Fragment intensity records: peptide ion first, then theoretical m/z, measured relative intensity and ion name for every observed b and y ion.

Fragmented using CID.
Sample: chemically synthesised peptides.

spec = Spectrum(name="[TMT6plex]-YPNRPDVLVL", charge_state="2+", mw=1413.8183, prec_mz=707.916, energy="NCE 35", ms2={231.170: (20, "y2"), 393.234: (220, "b1"), 486.759: (999, "b6++"), 490.286: (20, "b2"), 536.293: (260, "b7++"), 558.350: (10, "y5"), 592.835: (420, "b8++"), 604.329: (30, "b3"), 642.369: (699, "b9++"), 655.403: (30, "y6"), 760.430: (40, "b4"), 811.504: (10, "y7"), 925.547: (10, "y8"), 972.510: (20, "b6"), 1022.599: (440, "y9"), 1071.578: (30, "b7"), 1184.662: (70, "b8")})

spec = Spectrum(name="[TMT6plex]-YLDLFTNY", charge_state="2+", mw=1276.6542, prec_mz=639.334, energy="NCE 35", ms2={296.124: (20, "y2"), 393.234: (220, "b1"), 397.172: (20, "y3"), 506.318: (10, "b2"), 544.240: (10, "y4"), 621.345: (50, "b3"), 734.429: (30, "b4"), 772.351: (20, "y6"), 881.497: (70, "b5"), 885.435: (999, "y7"), 982.545: (40, "b6"), 1096.588: (20, "b7")})

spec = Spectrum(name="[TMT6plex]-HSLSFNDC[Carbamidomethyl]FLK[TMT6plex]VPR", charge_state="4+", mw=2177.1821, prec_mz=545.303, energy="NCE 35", ms2={175.119: (20, "y1"), 184.118: (10, "b1++"), 227.634: (40, "b2++"), 272.172: (170, "y2"), 284.176: (120, "b3++"), 327.692: (170, "b4++"), 330.222: (10, "y6+++"), 364.753: (90, "y4++"), 367.229: (120, "b1"), 371.240: (40, "y3"), 383.565: (40, "y7+++"), 401.226: (50, "b5++"), 421.908: (150, "y8+++"), 454.261: (200, "b2"), 458.248: (170, "b6++"), 459.922: (50, "y9+++"), 494.829: (220, "y6++"), 515.761: (190, "b7++"), 567.345: (160, "b3"), 574.844: (290, "y7++"), 575.650: (220, "y12+++"), 595.777: (50, "b8++"), 604.661: (40, "y13+++"), 632.358: (320, "y8++"), 636.346: (190, "b12+++"), 654.377: (150, "b4"), 668.697: (10, "b13+++"), 669.311: (70, "b9++"), 689.379: (769, "y9++"), 725.853: (20, "b10++"), 762.913: (190, "y10++"), 801.446: (40, "b5"), 806.429: (999, "y11++"), 862.971: (20, "y12++"), 915.489: (10, "b6")})

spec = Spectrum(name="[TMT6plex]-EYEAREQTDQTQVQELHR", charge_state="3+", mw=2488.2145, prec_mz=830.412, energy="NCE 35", ms2={312.178: (20, "y2"), 359.213: (70, "b1"), 425.262: (80, "y3"), 439.732: (30, "b5++"), 504.253: (30, "b6++"), 522.276: (50, "b2"), 554.305: (40, "y4"), 568.283: (20, "b7++"), 618.807: (20, "b8++"), 627.315: (50, "y10++"), 651.319: (250, "b3"), 676.320: (999, "b9++"), 682.363: (70, "y5"), 722.356: (70, "b4"), 740.349: (50, "b10++"), 741.868: (30, "y12++"), 781.432: (10, "y6"), 790.873: (80, "b11++"), 806.390: (20, "y13++"), 854.902: (50, "b12++"), 878.457: (10, "b5"), 884.440: (10, "y14++"), 904.437: (40, "b13++"), 909.490: (50, "y7"), 919.959: (509, "y15++"), 968.466: (120, "b14++"), 984.480: (20, "y16++"), 1007.500: (10, "b6"), 1010.538: (50, "y8"), 1032.987: (340, "b15++"), 1066.012: (120, "y17++"), 1089.529: (150, "b16++"), 1135.558: (30, "b7"), 1138.596: (470, "y9"), 1158.059: (270, "b17++"), 1236.606: (20, "b8"), 1253.623: (30, "y10"), 1351.633: (30, "b9"), 1354.671: (20, "y11"), 1482.729: (20, "y12"), 1611.772: (20, "y13")})

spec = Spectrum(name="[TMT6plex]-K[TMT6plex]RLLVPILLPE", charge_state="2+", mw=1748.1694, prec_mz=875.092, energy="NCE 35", ms2={245.113: (10, "y2"), 358.197: (10, "y3"), 534.887: (90, "b5++"), 583.413: (60, "b6++"), 584.365: (30, "y5"), 587.428: (20, "b1"), 639.955: (270, "b7++"), 681.418: (20, "y6"), 696.497: (819, "b8++"), 743.529: (20, "b2"), 753.039: (999, "b9++"), 801.565: (100, "b10++"), 856.613: (10, "b3"), 969.697: (20, "b4"), 1068.766: (140, "b5"), 1162.756: (10, "y10"), 1278.903: (40, "b7"), 1391.987: (70, "b8"), 1505.071: (190, "b9")})

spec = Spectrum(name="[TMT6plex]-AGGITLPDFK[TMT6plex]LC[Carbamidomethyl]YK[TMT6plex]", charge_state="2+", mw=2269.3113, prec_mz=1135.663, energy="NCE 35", ms2={358.229: (60, "b2"), 376.276: (80, "y1"), 415.250: (110, "b3"), 528.334: (140, "b4"), 539.339: (50, "y2"), 629.382: (290, "b5"), 699.370: (80, "y3"), 729.940: (20, "b10++"), 742.466: (340, "b6"), 764.934: (140, "y8++"), 786.482: (20, "b11++"), 812.454: (70, "y4"), 821.476: (70, "y9++"), 839.519: (20, "b7"), 866.497: (30, "b12++"), 871.999: (70, "y10++"), 928.541: (30, "y11++"), 948.029: (60, "b13++"), 954.546: (380, "b8"), 957.052: (50, "y12++"), 985.563: (110, "y13++"), 1101.614: (20, "b9"), 1169.712: (60, "y5"), 1316.780: (559, "y6"), 1431.807: (60, "y7"), 1458.872: (70, "b10"), 1528.860: (999, "y8"), 1571.956: (60, "b11"), 1641.944: (100, "y9"), 1731.987: (40, "b12"), 1742.992: (200, "y10"), 1856.076: (10, "y11"), 1895.050: (40, "b13"), 1913.097: (40, "y12"), 1970.119: (40, "y13")})